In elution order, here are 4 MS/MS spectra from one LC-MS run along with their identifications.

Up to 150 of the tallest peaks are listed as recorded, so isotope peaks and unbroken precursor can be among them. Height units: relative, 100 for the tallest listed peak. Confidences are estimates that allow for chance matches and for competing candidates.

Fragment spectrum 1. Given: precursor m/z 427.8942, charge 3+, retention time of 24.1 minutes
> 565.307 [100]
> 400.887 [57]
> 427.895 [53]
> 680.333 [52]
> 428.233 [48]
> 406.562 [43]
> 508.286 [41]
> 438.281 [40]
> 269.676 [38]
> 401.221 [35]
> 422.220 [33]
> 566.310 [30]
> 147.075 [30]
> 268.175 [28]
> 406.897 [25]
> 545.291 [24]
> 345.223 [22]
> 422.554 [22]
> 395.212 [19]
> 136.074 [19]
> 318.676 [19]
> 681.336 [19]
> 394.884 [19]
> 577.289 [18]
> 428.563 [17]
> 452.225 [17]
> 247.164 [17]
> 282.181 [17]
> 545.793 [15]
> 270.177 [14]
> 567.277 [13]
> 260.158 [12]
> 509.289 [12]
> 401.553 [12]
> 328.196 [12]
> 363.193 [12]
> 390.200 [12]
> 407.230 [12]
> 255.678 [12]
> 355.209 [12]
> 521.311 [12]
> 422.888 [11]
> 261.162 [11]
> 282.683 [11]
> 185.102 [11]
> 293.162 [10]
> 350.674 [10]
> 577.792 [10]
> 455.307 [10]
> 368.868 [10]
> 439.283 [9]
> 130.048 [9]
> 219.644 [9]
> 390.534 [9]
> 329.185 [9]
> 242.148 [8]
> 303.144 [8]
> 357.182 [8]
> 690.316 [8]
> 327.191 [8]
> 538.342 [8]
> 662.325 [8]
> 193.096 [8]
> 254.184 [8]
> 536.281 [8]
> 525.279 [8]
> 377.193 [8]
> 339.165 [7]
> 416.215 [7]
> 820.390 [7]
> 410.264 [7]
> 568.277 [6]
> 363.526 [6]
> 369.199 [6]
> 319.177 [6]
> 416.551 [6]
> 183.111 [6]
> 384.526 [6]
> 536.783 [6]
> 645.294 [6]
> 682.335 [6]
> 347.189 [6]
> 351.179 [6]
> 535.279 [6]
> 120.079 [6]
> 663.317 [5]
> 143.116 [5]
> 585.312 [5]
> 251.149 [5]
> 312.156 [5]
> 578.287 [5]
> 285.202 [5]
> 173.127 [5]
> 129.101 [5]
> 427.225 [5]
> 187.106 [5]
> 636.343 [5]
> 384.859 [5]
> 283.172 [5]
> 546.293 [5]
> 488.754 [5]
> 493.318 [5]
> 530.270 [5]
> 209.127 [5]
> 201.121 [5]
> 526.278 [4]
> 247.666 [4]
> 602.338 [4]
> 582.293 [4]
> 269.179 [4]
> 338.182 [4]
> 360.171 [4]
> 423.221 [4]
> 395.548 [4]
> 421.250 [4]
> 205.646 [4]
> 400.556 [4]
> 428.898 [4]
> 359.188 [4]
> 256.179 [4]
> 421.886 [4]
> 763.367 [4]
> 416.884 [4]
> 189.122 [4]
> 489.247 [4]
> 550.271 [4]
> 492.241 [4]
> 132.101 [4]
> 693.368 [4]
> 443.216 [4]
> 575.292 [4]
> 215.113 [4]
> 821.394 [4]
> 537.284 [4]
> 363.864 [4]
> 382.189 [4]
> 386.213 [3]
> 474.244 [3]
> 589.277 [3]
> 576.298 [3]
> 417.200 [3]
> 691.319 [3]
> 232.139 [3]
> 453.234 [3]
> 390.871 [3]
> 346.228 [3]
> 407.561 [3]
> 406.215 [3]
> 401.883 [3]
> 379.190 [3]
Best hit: KRLGM(+15.99)DGYRGI (confidence 0.99)
Mods: oxidation on M5 | Calculated mass: 1280.6659 Da | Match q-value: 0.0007 | Taxon: Homo sapiens | Residues whose order the peaks leave open: L3-G4
Assigned peaks: y1 = 132.101, y2 = 189.122, y3 = 345.223, y4 = 508.286, y5 = 565.307, y6 = 680.333, y10²⁺ = 577.289, b2 = 285.202, b4 = 455.307, b5 = 602.338, b6²⁺ = 359.188, y3-NH3 = 328.196, y6-H2O = 662.325, y7-CH4SO = 763.367, y8-CH4SO = 820.390, y10-CH4SO²⁺ = 545.291, b2-NH3 = 268.175, b4-NH3 = 438.281, b4-NH3²⁺ = 219.644, b5-CH4SO = 538.342, b5-NH3 = 585.312, b5-NH3²⁺ = 293.162, b6-NH3²⁺ = 350.674, b7-NH3²⁺ = 379.190, b10-NH3²⁺ = 567.277, precursor-CH4SO³⁺ = 406.562, precursor-H2O³⁺ = 421.886, precursor-NH3³⁺ = 422.220, precursor³⁺ = 427.895, internal GYR = 377.193, internal RLGM(+15.99) = 474.244, imm(Y) = 136.074, b2-NH3 13C = 269.179, y3 13C = 346.228, b6-NH3²⁺ 13C = 351.179, precursor-CH4SO³⁺ 13C = 406.897, precursor-CH4SO³⁺ 13C2 = 407.230, precursor-CH4SO³⁺ 13C3 = 407.561, precursor-NH3³⁺ 13C = 422.554, precursor-NH3³⁺ 13C2 = 422.888, precursor-NH3³⁺ 13C3 = 423.221, precursor³⁺ 13C = 428.233, precursor³⁺ 13C2 = 428.563, precursor³⁺ 13C3 = 428.898, b4-NH3 13C = 439.283, y4 13C = 509.289, y10-CH4SO²⁺ 13C = 545.793, y10-CH4SO²⁺ 13C2 = 546.293, y5 13C = 566.310, y10²⁺ 13C = 577.792, y6 13C = 681.336, y6 13C2 = 682.335, y8-CH4SO 13C = 821.394

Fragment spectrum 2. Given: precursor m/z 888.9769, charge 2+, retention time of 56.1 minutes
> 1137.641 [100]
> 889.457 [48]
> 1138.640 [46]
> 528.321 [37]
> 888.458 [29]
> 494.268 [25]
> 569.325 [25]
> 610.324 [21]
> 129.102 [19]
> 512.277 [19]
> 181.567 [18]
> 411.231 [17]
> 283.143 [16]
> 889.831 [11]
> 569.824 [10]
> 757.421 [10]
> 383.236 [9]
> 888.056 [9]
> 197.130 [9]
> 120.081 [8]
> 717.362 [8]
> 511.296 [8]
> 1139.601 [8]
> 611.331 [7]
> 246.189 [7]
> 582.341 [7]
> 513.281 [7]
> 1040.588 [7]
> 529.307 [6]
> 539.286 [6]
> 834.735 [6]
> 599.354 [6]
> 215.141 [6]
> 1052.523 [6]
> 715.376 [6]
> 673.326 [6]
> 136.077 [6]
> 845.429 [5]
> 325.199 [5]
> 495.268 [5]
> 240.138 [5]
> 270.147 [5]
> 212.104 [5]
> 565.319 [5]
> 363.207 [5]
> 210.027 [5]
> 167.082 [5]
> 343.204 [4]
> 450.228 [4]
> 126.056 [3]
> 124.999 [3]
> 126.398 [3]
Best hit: (-17.03)-QSVLTQPPSVSAAPGQKV (confidence 0.90)
Mods: cyclisation to pyroglutamate on the N-terminus | Calculated mass: 1775.9418 Da | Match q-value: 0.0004 | Taxon: Homo sapiens | Residues whose order the peaks leave open: Q1-L4, P8-V10, S11-A12, P14-V18
Assigned peaks: y5 = 528.321, y6 = 599.354, y8 = 757.421, y11 = 1040.588, y12 = 1137.641, y12²⁺ = 569.325, b4 = 411.231, b5 = 512.277, y5-NH3 = 511.296, b5-H2O = 494.268, a3 = 270.147, a4 = 383.236, internal LT-H2O = 197.130, internal LT = 215.141, internal AAP = 240.138, internal PGQ = 283.143, internal LTQ = 343.204, internal PPSVSA = 539.286, b5-H2O 13C = 495.268, b5 13C = 513.281, y12²⁺ 13C = 569.824, y12 13C = 1138.640

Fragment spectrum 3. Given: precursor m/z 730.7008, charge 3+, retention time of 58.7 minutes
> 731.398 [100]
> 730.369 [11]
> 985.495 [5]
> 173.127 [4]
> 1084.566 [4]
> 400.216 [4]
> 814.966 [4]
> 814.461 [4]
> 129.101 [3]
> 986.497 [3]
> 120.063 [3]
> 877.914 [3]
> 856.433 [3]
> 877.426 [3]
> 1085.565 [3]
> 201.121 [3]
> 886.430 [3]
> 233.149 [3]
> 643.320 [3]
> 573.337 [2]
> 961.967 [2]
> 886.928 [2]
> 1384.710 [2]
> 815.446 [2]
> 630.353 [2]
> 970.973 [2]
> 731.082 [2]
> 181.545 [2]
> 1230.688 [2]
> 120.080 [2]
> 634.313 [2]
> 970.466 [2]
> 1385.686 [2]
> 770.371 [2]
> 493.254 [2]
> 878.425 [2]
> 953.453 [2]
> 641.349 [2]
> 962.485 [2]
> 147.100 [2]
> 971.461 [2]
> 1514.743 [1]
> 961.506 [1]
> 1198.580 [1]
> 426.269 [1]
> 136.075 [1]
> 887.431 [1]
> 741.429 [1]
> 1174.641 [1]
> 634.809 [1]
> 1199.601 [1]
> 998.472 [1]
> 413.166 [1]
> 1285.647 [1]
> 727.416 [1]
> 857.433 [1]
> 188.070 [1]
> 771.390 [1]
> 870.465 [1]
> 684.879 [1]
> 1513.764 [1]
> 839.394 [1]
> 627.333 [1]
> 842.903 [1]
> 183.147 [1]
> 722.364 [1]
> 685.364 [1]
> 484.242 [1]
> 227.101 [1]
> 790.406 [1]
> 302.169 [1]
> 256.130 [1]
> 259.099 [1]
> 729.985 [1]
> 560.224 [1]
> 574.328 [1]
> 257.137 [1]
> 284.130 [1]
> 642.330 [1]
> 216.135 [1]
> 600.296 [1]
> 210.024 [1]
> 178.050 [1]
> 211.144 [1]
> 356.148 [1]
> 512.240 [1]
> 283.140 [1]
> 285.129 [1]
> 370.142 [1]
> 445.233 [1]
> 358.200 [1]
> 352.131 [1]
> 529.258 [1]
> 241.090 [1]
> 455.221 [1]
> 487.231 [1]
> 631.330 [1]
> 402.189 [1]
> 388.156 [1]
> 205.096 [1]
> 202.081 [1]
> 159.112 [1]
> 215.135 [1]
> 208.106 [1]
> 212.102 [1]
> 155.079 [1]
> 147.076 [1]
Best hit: KSPIFGPEEVNSVEGNSVSIT (confidence 0.99)
Mods: none | Calculated mass: 2189.0852 Da | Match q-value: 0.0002 | Taxon: Homo sapiens | Residues whose order the peaks leave open: K1-S2, P3-I4, N11-S12, G15-N16, V18-S19
Assigned peaks: y1 = 120.063, y2 = 233.149, b2 = 216.135, b4 = 426.269, b5 = 573.337, b6 = 630.353, b7 = 727.416, b9 = 985.495, b9²⁺ = 493.254, b10 = 1084.566, b12 = 1285.647, b12²⁺ = 643.320, b13 = 1384.710, b14 = 1513.764, b16²⁺ = 842.903, b17²⁺ = 886.430, y2-H2O = 215.135, y3-H2O = 302.169, b9-H2O²⁺ = 484.242, b12-H2O²⁺ = 634.313, b17-H2O²⁺ = 877.426, b17-NH3²⁺ = 877.914, b19-H2O²⁺ = 970.466, internal VNSV = 400.216, internal GPEE = 413.166, imm(F) = 120.080, b12-H2O²⁺ 13C = 634.809, b17²⁺ 13C = 886.928, b17²⁺ 13C2 = 887.431, b19-H2O²⁺ 13C = 970.973, b9 13C = 986.497, b10 13C = 1085.565

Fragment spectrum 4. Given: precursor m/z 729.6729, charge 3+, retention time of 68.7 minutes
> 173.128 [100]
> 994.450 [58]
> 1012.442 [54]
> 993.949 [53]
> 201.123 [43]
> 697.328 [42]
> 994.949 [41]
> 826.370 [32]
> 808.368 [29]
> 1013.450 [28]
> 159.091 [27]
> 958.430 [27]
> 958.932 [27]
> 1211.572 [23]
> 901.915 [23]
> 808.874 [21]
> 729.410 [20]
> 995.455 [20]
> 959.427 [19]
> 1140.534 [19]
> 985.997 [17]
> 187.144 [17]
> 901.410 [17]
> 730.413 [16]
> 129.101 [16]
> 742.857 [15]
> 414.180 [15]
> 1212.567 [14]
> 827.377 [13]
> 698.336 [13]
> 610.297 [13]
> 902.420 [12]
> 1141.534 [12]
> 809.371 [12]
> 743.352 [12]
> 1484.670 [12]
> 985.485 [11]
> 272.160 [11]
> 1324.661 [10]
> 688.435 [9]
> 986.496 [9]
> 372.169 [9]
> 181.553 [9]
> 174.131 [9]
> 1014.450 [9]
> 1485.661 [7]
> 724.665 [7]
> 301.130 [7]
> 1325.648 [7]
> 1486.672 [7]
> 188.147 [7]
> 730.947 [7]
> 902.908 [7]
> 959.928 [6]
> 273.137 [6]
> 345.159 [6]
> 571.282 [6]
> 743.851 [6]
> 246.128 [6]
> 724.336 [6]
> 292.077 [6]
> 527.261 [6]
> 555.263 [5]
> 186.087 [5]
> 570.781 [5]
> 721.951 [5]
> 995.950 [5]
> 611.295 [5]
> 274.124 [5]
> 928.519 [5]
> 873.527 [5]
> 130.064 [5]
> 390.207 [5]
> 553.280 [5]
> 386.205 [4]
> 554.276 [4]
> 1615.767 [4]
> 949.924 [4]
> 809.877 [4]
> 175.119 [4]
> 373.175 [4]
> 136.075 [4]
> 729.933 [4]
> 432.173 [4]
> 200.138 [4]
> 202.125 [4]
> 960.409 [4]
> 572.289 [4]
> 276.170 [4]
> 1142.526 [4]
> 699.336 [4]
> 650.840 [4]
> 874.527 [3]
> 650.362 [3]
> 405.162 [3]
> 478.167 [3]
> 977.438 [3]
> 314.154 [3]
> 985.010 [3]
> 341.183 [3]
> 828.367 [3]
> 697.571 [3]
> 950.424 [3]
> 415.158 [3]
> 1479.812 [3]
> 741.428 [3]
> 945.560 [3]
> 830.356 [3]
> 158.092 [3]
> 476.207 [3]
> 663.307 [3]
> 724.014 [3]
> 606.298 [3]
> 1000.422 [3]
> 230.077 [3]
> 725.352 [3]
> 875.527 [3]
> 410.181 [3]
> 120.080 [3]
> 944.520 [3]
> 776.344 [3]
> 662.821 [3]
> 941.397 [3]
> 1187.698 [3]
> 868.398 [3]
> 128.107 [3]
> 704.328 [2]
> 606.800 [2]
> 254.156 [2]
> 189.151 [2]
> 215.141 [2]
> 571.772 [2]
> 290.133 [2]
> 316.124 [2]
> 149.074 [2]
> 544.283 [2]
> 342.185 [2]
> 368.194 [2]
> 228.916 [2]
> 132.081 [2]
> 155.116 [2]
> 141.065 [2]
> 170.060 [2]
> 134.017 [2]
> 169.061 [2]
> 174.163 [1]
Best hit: SLANWMC(+57.02)LAKWESGYNTR (confidence 0.99)
Mods: carbamidomethylation on C7 | Calculated mass: 2186.0037 Da | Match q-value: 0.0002 | Taxon: Homo sapiens | Residues whose order the peaks leave open: S1-L2
Assigned peaks: y1 = 175.119, y2 = 276.170, y3 = 390.207, y4 = 553.280, y5 = 610.297, y6 = 697.328, y7 = 826.370, y8 = 1012.442, y9 = 1140.534, y9²⁺ = 570.781, y10 = 1211.572, y10²⁺ = 606.298, y11 = 1324.661, y12 = 1484.670, y12²⁺ = 742.857, y13 = 1615.767, y13²⁺ = 808.368, y14²⁺ = 901.410, y15²⁺ = 958.430, y16²⁺ = 993.949, b2 = 201.123, b3 = 272.160, b4 = 386.205, y1-NH3 = 158.092, y15-NH3²⁺ = 949.924, b4-H2O = 368.194, b5-H2O = 554.276, b5-NH3 = 555.263, a2 = 173.128, internal AN = 186.087, internal AK = 200.138, internal C(+57.02)L-CO = 246.128, internal NW-CO = 273.137, internal C(+57.02)L = 274.124, internal MC(+57.02) = 292.077, internal NW = 301.130, internal C(+57.02)LA = 345.159, internal ANW = 372.169, internal MC(+57.02)L = 405.162, internal NWM = 432.173, imm(Y) = 136.075, imm(W) = 159.091, a2 13C = 174.131, b2 13C = 202.125, internal ANW 13C = 373.175, y9²⁺ 13C = 571.282, y10²⁺ 13C = 606.800, y5 13C = 611.295, y6 13C = 698.336, y6 13C2 = 699.336, y12²⁺ 13C = 743.352, y12²⁺ 13C2 = 743.851, y13²⁺ 13C = 808.874, y13²⁺ 13C2 = 809.371, y13²⁺ 13C3 = 809.877, y7 13C = 827.377, y14²⁺ 13C = 901.915, y14²⁺ 13C2 = 902.420, y15-NH3²⁺ 13C = 950.424, y15²⁺ 13C = 958.932, y15²⁺ 13C2 = 959.427, y15²⁺ 13C3 = 959.928, y16²⁺ 13C = 994.450, y16²⁺ 13C2 = 994.949, y16²⁺ 13C3 = 995.455, y8 13C = 1013.450, y8 13C2 = 1014.450, y9 13C = 1141.534, y10 13C = 1212.567, y12 13C = 1485.661, y12 13C2 = 1486.672

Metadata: Sample origin: Homo sapiens. Tear proteins reduced (DTT) and alkylated (IAA), passed through 10 kDa filter; filtrate peptides desalted on Strata-X SPE; nanoLC on Ultimate3000 with Orbitrap Eclipse, HCD-product-dependent ETD/EThcD; Byonic search. Sample conditions: material: tear fluid; extract: endogenous peptides (10 kDa filtrate). Protease treatment was omitted before the peptides were measured. Acquisition details: instrument Orbitrap Eclipse, fragmentation HCD.